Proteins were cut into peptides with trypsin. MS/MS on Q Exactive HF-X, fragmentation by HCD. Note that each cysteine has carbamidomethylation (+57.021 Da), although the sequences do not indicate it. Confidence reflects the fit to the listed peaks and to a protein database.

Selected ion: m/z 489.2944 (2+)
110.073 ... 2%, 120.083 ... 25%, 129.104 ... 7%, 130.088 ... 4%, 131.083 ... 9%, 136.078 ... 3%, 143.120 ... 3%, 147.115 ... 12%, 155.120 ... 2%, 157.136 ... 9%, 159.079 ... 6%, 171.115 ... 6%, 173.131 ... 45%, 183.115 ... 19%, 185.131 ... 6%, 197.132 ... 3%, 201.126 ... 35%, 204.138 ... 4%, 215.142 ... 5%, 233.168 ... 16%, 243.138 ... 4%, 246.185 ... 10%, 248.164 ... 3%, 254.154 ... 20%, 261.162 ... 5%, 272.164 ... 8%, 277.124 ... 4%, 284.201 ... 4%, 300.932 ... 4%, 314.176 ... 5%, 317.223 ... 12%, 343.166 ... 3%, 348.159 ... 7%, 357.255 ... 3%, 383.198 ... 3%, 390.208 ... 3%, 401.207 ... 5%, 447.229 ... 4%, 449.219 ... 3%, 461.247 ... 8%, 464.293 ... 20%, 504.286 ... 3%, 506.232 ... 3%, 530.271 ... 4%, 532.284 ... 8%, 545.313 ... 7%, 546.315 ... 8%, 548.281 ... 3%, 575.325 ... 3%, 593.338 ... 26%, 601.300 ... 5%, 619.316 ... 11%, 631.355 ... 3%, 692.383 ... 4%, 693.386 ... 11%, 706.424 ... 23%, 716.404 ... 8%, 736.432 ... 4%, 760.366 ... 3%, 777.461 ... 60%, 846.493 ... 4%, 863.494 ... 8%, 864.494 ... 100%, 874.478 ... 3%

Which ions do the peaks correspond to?
y1 147.115
y2 246.185
y3 317.223
y4 464.293
y5 593.338
y6 706.424
y7 777.461
y8 864.494
b2 201.126
b3 272.164
y1-H2O 129.104
y1-NH3 130.088
y5-H2O 575.325
b2-H2O 183.115
b3-H2O 254.154
a2 173.131
internal SA-CO 131.083
internal AV-CO 143.120
internal AI-CO 157.136
internal SA 159.079
internal AV 171.115
internal AI 185.131
internal IE-CO 215.142
internal IE 243.138
internal EF 277.124
internal AIE 314.176
internal EFA 348.159
internal IEF 390.208
internal SAIE 401.207
internal EFAV 447.229
internal AIEF 461.247
immonium F 120.083

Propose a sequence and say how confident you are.
ISAIEFAVK (0.99)

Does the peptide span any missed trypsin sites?
Zero.

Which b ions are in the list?
b2 and b3.

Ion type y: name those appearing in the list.
y1, y2, y3, y4, y5, y6, y7 and y8.